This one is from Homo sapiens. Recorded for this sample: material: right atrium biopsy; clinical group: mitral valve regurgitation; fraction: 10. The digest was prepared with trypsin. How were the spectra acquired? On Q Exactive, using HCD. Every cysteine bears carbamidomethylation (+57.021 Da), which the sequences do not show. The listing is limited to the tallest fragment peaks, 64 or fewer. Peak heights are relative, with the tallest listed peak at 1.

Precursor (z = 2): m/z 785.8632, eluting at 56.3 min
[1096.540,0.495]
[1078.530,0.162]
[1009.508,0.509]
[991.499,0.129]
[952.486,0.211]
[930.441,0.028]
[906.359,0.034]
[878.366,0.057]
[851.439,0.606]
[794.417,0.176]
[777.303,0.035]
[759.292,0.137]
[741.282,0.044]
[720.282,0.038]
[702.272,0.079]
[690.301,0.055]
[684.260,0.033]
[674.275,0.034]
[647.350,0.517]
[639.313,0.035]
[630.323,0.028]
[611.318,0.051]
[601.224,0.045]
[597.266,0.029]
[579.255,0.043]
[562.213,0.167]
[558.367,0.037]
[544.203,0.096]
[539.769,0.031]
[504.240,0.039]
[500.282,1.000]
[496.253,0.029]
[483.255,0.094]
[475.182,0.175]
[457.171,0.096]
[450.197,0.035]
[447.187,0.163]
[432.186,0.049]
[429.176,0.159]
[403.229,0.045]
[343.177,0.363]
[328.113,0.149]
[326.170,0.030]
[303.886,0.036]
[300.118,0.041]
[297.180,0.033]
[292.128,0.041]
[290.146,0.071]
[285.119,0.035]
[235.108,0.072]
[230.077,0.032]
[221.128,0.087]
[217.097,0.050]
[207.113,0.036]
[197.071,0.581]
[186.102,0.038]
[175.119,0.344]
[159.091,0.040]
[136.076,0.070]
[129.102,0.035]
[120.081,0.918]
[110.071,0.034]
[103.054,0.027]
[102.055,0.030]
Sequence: [Gln->pyro-Glu]-QDTFSGTGFFPLDR [very strong]
Mods: cyclisation to pyroglutamate on the N-terminus | Error: +1.2 ppm | Share of listed intensity explained: 76% | Bonds covered: 11 of 13 | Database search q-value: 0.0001 | Protein: Ubiquitin carboxyl-terminal hydrolase 15 (USP15, Q9Y4E8) | Location: 933-946 | Organism: Homo sapiens | Observed mass: 1569.712 Da | Order taken from the database: Q1-T3
Explained peaks: 120.081 immonium F, 175.119 y1, 207.113 internal FS-CO, 217.097 internal FS-H2O, 235.108 internal FS, 290.146 y2, 292.128 internal FSG, 300.118 a3, 326.170 internal PLD, 328.113 b3, 403.229 y3, 447.187 a4, 457.171 b4-H2O, 475.182 b4, 483.255 y4-NH3, 496.253 y9-H2O++, 500.282 y4, 539.769 y10-H2O++, 544.203 b5-H2O, 562.213 b5, 601.224 b6-H2O, 630.323 y5-NH3, 647.350 y5, 702.272 b7-H2O, 720.282 b7, 759.292 b8-H2O, 777.303 b8, 794.417 y6, 851.439 y7, 906.359 b9-H2O, 952.486 y8, 991.499 y9-H2O, 1009.508 y9, 1078.530 y10-H2O, 1096.540 y10